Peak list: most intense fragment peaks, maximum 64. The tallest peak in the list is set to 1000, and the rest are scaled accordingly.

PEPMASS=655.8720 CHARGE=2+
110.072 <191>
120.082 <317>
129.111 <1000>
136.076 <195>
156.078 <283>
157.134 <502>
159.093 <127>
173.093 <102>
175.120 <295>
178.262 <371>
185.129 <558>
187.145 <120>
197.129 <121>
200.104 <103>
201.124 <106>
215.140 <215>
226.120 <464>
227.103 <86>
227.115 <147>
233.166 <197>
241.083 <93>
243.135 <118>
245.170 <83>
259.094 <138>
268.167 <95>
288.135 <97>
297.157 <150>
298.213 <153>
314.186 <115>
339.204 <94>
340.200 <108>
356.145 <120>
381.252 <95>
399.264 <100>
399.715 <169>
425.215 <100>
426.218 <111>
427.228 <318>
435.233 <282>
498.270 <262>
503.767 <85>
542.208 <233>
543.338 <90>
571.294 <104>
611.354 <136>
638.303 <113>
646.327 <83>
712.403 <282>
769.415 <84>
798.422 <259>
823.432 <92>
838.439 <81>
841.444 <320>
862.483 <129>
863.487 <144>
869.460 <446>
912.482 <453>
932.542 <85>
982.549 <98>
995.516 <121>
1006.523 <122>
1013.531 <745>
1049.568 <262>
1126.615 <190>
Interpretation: ALITAETLASLAH
ID confidence: fairly confident
Other possibilities: ALITAETIASLAH (doubtful)
The I/L forms fit the peaks equally well.
Mods: none
Molecular formula: C58H99N15O19
Monoisotopic mass: 1309.7242 Da
Mass error: +4.0 ppm
Backbone bonds with an ion: 11 of 12
Observed mass: 1309.729 Da
Assignments (top candidate):
  110.072 immonium H
  156.078 y1
  157.134 a2
  185.129 b2
  227.115 y2
  298.213 b3
  340.200 y3
  381.252 b4-H2O
  399.264 b4
  427.228 y4
  498.270 y5
  611.354 y6
  712.403 y7
  823.432 y8-H2O
  841.444 y8
  912.482 y9
  995.516 y10-H2O
  1013.531 y10
  1126.615 y11

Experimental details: Sample organism: Rhizobium etli CFN 42. Recorded for this sample: strain: CFN42; material: bacteroids from root nodules; setting: symbiosis with Phaseolus vulgaris; time: 18 days post-inoculation. The peptides come from proteins digested with trypsin. Acquisition details: instrument LTQ, fragmentation HCD.